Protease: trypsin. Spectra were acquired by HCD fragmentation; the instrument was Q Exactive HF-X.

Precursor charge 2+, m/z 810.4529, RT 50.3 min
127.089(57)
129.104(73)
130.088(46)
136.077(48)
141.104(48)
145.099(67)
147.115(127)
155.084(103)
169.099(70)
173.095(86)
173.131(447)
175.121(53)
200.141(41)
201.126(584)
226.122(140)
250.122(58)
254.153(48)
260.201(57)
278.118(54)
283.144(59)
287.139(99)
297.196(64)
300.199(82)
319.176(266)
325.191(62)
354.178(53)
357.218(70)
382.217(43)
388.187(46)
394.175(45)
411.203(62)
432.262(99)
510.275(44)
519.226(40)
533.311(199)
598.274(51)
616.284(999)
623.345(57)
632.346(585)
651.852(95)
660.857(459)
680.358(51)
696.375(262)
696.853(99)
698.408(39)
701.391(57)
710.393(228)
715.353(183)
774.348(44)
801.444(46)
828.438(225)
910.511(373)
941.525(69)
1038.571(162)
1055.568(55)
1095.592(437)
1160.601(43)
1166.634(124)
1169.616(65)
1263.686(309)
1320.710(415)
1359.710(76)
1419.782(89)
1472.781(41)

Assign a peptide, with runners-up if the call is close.
SIVGPAGQTLYTIGSR
ID confidence: firm, 99%

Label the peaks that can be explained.
632.346 = y(12)++; 201.126 = b(2)+; 660.857 = y(13)++; 173.131 = a(2)+; 1095.592 = y(10)+; 1320.710 = y(13)+; 910.511 = y(8)+; 1263.686 = y(12)+; 319.176 = y(3)+; 696.375 = y(6)+; 710.393 = b(8)+; 533.311 = y(5)+; 1038.571 = y(9)+; 226.122 = GPA internal; 1166.634 = y(11)+; 155.084 = GP internal; 287.139 = GQT internal; 432.262 = y(4)+; 651.852 = y(13)-H2O++; 1419.782 = y(14)+; 300.199 = b(3)+; 169.099 = PA internal; 357.218 = b(4)+; 325.191 = VGPA internal; 283.144 = GPAG internal; 701.391 = y(14)-H2O++; 127.089 = GP-CO internal; 623.345 = y(12)-H2O++; 175.121 = y(1)+; 254.153 = VGP internal; 136.077 = immonium Y; 141.104 = PA-CO internal; 801.444 = precursor-H2O++

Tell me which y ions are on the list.
y1, y3, y4, y5, y6, y8, y9, y10, y11, y12, y13 and y14.

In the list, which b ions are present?
b2, b3, b4 and b8.